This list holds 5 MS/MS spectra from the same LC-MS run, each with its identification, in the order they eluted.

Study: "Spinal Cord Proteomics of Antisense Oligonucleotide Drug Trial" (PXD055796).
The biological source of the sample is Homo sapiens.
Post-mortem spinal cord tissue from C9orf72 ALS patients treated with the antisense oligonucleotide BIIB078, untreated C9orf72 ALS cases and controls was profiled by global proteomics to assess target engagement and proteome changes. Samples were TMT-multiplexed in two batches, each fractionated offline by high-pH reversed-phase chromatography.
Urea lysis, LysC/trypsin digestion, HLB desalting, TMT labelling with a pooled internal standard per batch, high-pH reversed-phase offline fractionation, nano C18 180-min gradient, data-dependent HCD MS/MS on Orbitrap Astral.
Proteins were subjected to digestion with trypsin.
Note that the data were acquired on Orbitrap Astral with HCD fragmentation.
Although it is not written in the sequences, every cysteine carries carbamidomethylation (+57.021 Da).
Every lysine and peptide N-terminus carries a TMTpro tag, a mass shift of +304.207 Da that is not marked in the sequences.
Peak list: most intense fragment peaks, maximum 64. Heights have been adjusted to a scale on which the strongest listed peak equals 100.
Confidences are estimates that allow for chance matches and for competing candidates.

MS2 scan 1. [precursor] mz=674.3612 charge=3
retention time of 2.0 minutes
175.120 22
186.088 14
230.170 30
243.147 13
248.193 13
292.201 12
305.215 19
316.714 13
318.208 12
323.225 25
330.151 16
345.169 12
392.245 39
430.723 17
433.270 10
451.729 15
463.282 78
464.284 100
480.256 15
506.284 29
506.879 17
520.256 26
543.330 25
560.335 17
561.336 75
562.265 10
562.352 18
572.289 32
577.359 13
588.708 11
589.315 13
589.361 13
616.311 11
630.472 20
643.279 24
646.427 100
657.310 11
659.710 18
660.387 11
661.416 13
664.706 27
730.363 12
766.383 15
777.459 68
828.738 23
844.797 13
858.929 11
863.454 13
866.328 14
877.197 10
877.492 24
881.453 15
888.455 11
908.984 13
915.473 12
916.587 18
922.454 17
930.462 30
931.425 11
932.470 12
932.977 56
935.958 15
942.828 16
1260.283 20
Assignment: VASVESQGQEISGNRR
Probability: 90%
Intensity explained: 13% | Protein's organism: Homo sapiens | Precursor neutral mass: 2020.062 Da | Order not shown by the fragments: V1-S3, Q7-G8, Q9-I11, S12-R15
Ions assigned:
175.120 22 <y1>
186.088 14 <n/a>
230.170 30 <n/a>
243.147 13 <n/a>
248.193 13 <n/a>
292.201 12 <n/a>
305.215 19 <cleaved tag>
316.714 13 <n/a>
318.208 12 <n/a>
323.225 25 <n/a>
330.151 16 <n/a>
345.169 12 <n/a>
392.245 39 <n/a>
430.723 17 <n/a>
433.270 10 <n/a>
451.729 15 <n/a>
463.282 78 <n/a>
464.284 100 <n/a>
480.256 15 <y8(2+)>
506.284 29 <n/a>
506.879 17 <n/a>
520.256 26 <n/a>
543.330 25 <n/a>
560.335 17 <n/a>
561.336 75 <n/a>
562.265 10 <n/a>
562.352 18 <b3>
572.289 32 <y5-17>
577.359 13 <n/a>
588.708 11 <n/a>
589.315 13 <y5>
589.361 13 <n/a>
616.311 11 <y11(2+)>
630.472 20 <n/a>
643.279 24 <n/a>
646.427 100 <n/a>
657.310 11 <n/a>
659.710 18 <n/a>
660.387 11 <n/a>
661.416 13 <b4>
664.706 27 <n/a>
730.363 12 <y13(2+)>
766.383 15 <n/a>
777.459 68 <n/a>
828.738 23 <n/a>
844.797 13 <n/a>
858.929 11 <n/a>
863.454 13 <n/a>
866.328 14 <n/a>
877.197 10 <n/a>
877.492 24 <b6>
881.453 15 <n/a>
888.455 11 <n/a>
908.984 13 <n/a>
915.473 12 <b15-17(2+)>
916.587 18 <n/a>
922.454 17 <n/a>
930.462 30 <n/a>
931.425 11 <n/a>
932.470 12 <n/a>
932.977 56 <n/a>
935.958 15 <n/a>
942.828 16 <n/a>
1260.283 20 <n/a>

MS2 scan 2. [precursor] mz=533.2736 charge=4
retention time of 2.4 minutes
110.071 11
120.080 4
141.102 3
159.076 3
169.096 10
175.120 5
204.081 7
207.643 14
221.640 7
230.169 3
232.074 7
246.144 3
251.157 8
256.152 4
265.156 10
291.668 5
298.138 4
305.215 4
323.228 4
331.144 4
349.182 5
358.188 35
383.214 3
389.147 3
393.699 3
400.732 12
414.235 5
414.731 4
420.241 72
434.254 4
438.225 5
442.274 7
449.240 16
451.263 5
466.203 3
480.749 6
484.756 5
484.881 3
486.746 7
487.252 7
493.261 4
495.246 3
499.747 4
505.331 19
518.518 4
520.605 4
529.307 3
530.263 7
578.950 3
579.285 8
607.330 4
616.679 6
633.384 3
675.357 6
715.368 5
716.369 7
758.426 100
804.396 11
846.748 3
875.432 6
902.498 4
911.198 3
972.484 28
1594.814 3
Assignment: HSADICAVPAESHIYR
Probability: 99%
Intensity explained: 33% | Protein's organism: Homo sapiens | Precursor neutral mass: 2129.065 Da | Order not shown by the fragments: A3-D4, C6-A7, S12-H13, I14-Y15
Ions assigned:
110.071 11 <Imm-H>
120.080 4 <n/a>
141.102 3 <n/a>
159.076 3 <n/a>
169.096 10 <n/a>
175.120 5 <y1>
204.081 7 <n/a>
207.643 14 <n/a>
221.640 7 <b1(2+)>
230.169 3 <n/a>
232.074 7 <n/a>
246.144 3 <n/a>
251.157 8 <n/a>
256.152 4 <b2-18(2+)>
265.156 10 <b2(2+)>
291.668 5 <b3-18(2+)>
298.138 4 <internal PAE>
305.215 4 <cleaved tag>
323.228 4 <n/a>
331.144 4 <internal CAV>
349.182 5 <b4-18(2+)>
358.188 35 <b4(2+)>
383.214 3 <n/a>
389.147 3 <internal DIC>
393.699 3 <y6-18(2+)>
400.732 12 <n/a>
414.235 5 <n/a>
414.731 4 <b5(2+)>
420.241 72 <n/a>
434.254 4 <n/a>
438.225 5 <y7(2+)>
442.274 7 <b1>
449.240 16 <n/a>
451.263 5 <y3>
466.203 3 <n/a>
480.749 6 <n/a>
484.756 5 <n/a>
484.881 3 <n/a>
486.746 7 <y8(2+)>
487.252 7 <n/a>
493.261 4 <n/a>
495.246 3 <n/a>
499.747 4 <n/a>
505.331 19 <n/a>
518.518 4 <n/a>
520.605 4 <n/a>
529.307 3 <b2>
530.263 7 <b7(2+)>
578.950 3 <n/a>
579.285 8 <n/a>
607.330 4 <n/a>
616.679 6 <n/a>
633.384 3 <n/a>
675.357 6 <y5>
715.368 5 <b4>
716.369 7 <n/a>
758.426 100 <n/a>
804.396 11 <y6>
846.748 3 <n/a>
875.432 6 <y7>
902.498 4 <n/a>
911.198 3 <n/a>
972.484 28 <y8>
1594.814 3 <n/a>

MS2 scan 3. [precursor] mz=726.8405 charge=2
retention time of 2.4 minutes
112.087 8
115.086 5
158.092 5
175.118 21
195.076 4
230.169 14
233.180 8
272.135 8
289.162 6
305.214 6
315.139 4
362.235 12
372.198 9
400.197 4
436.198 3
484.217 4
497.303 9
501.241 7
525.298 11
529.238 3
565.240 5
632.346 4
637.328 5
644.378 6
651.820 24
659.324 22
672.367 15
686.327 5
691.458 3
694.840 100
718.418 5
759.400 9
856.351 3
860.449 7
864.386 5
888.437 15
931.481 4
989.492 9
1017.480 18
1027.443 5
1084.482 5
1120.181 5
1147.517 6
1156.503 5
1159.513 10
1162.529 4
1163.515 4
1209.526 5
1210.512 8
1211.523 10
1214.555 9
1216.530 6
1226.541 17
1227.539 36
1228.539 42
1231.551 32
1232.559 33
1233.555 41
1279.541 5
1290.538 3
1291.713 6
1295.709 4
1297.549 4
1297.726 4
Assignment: GYFSEEM(ox)NR
Probability: 99%
Intensity explained: 42% | Protein's organism: Homo sapiens | Precursor neutral mass: 1451.666 Da | Order not shown by the fragments: none
Ions assigned:
112.087 8 <Imm-R-17>
115.086 5 <n/a>
158.092 5 <y1-17>
175.118 21 <y1>
195.076 4 <n/a>
230.169 14 <n/a>
233.180 8 <n/a>
272.135 8 <y2-17>
289.162 6 <y2>
305.214 6 <cleaved tag>
315.139 4 <n/a>
362.235 12 <b1>
372.198 9 <y3-64>
400.197 4 <n/a>
436.198 3 <y3>
484.217 4 <n/a>
497.303 9 <a2>
501.241 7 <y4-64>
525.298 11 <b2>
529.238 3 <n/a>
565.240 5 <y4>
632.346 4 <n/a>
637.328 5 <n/a>
644.378 6 <a3>
651.820 24 <n/a>
659.324 22 <n/a>
672.367 15 <b3>
686.327 5 <n/a>
691.458 3 <n/a>
694.840 100 <precursor-64(2+)>
718.418 5 <n/a>
759.400 9 <b4>
856.351 3 <n/a>
860.449 7 <a5>
864.386 5 <y7-64>
888.437 15 <b5>
931.481 4 <n/a>
989.492 9 <a6>
1017.480 18 <b6>
1027.443 5 <y8-64>
1084.482 5 <n/a>
1120.181 5 <n/a>
1147.517 6 <n/a>
1156.503 5 <n/a>
1159.513 10 <n/a>
1162.529 4 <n/a>
1163.515 4 <n/a>
1209.526 5 <n/a>
1210.512 8 <n/a>
1211.523 10 <n/a>
1214.555 9 <b8-64>
1216.530 6 <n/a>
1226.541 17 <n/a>
1227.539 36 <n/a>
1228.539 42 <n/a>
1231.551 32 <n/a>
1232.559 33 <n/a>
1233.555 41 <n/a>
1279.541 5 <n/a>
1290.538 3 <n/a>
1291.713 6 <n/a>
1295.709 4 <n/a>
1297.549 4 <n/a>
1297.726 4 <n/a>

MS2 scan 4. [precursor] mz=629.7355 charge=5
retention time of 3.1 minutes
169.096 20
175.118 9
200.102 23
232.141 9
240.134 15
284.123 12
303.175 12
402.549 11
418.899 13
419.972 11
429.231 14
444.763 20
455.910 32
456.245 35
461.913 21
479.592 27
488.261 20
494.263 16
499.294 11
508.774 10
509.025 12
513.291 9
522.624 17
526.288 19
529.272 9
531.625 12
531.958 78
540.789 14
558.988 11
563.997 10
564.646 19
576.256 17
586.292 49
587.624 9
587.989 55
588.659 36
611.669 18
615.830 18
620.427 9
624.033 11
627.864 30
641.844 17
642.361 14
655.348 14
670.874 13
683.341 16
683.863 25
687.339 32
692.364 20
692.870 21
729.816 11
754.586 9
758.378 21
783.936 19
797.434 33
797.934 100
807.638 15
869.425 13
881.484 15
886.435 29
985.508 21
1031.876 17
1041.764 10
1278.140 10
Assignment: RAEGLGHEQTPLPAAQAQVQATGPEAGR
Probability: 99%
Intensity explained: 46% | Protein's organism: Homo sapiens | Precursor neutral mass: 3143.641 Da | Order not shown by the fragments: R1-G6, E8-Q9, P13-A14, Q16-Q18, P24-E25
Ions assigned:
169.096 20 <internal PA>
175.118 9 <y1>
200.102 23 <internal AQ>
232.141 9 <y2>
240.134 15 <internal PAA>
284.123 12 <internal GPE>
303.175 12 <y3>
402.549 11 <n/a>
418.899 13 <n/a>
419.972 11 <n/a>
429.231 14 <n/a>
444.763 20 <b6(2+)>
455.910 32 <n/a>
456.245 35 <n/a>
461.913 21 <b10(3+)>
479.592 27 <n/a>
488.261 20 <n/a>
494.263 16 <b11(3+)>
499.294 11 <n/a>
508.774 10 <n/a>
509.025 12 <n/a>
513.291 9 <b7(2+)>
522.624 17 <n/a>
526.288 19 <n/a>
529.272 9 <y5>
531.625 12 <n/a>
531.958 78 <b12(3+)>
540.789 14 <n/a>
558.988 11 <n/a>
563.997 10 <n/a>
564.646 19 <n/a>
576.256 17 <n/a>
586.292 49 <y6>
587.624 9 <n/a>
587.989 55 <b14(3+)>
588.659 36 <n/a>
611.669 18 <b15(3+)>
615.830 18 <n/a>
620.427 9 <n/a>
624.033 11 <n/a>
627.864 30 <n/a>
641.844 17 <b9(2+)>
642.361 14 <n/a>
655.348 14 <n/a>
670.874 13 <n/a>
683.341 16 <y14-18(2+)>
683.863 25 <n/a>
687.339 32 <y7>
692.364 20 <b10(2+)>
692.870 21 <b10(2+)+i>
729.816 11 <n/a>
754.586 9 <n/a>
758.378 21 <y8>
783.936 19 <n/a>
797.434 33 <b12(2+)>
797.934 100 <n/a>
807.638 15 <n/a>
869.425 13 <n/a>
881.484 15 <b14(2+)>
886.435 29 <y9>
985.508 21 <y10>
1031.876 17 <n/a>
1041.764 10 <n/a>
1278.140 10 <n/a>

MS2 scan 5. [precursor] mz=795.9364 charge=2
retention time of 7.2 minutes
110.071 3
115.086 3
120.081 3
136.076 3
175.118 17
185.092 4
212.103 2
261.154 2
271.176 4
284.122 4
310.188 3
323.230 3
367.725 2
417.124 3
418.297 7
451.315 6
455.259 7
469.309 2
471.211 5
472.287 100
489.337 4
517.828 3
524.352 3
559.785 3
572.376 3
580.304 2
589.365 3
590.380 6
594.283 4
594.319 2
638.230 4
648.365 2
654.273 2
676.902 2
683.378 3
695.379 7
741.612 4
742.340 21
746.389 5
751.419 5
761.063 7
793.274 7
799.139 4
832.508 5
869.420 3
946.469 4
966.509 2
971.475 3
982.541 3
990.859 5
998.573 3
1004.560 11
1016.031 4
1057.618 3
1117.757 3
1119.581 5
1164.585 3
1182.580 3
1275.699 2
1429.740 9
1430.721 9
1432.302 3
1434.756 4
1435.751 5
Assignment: LATLEGDDPSLR
Probability: 99%
Intensity explained: 52% | Protein's organism: Homo sapiens | Precursor neutral mass: 1589.858 Da | Order not shown by the fragments: L4-E5, G6-D7, P9-L11
Ions assigned:
110.071 3 <n/a>
115.086 3 <n/a>
120.081 3 <n/a>
136.076 3 <n/a>
175.118 17 <y1>
185.092 4 <internal PS>
212.103 2 <n/a>
261.154 2 <n/a>
271.176 4 <y2-17>
284.122 4 <n/a>
310.188 3 <n/a>
323.230 3 <n/a>
367.725 2 <n/a>
417.124 3 <internal EGDD>
418.297 7 <b1>
451.315 6 <n/a>
455.259 7 <y4-17>
469.309 2 <n/a>
471.211 5 <n/a>
472.287 100 <y4>
489.337 4 <b2>
517.828 3 <n/a>
524.352 3 <n/a>
559.785 3 <n/a>
572.376 3 <b3-18>
580.304 2 <n/a>
589.365 3 <n/a>
590.380 6 <b3>
594.283 4 <n/a>
594.319 2 <n/a>
638.230 4 <n/a>
648.365 2 <n/a>
654.273 2 <n/a>
676.902 2 <n/a>
683.378 3 <n/a>
695.379 7 <n/a>
741.612 4 <n/a>
742.340 21 <y7-17>
746.389 5 <n/a>
751.419 5 <n/a>
761.063 7 <n/a>
793.274 7 <n/a>
799.139 4 <n/a>
832.508 5 <b5>
869.420 3 <n/a>
946.469 4 <n/a>
966.509 2 <n/a>
971.475 3 <n/a>
982.541 3 <n/a>
990.859 5 <n/a>
998.573 3 <n/a>
1004.560 11 <b7>
1016.031 4 <n/a>
1057.618 3 <n/a>
1117.757 3 <n/a>
1119.581 5 <b8>
1164.585 3 <n/a>
1182.580 3 <n/a>
1275.699 2 <n/a>
1429.740 9 <n/a>
1430.721 9 <n/a>
1432.302 3 <n/a>
1434.756 4 <n/a>
1435.751 5 <n/a>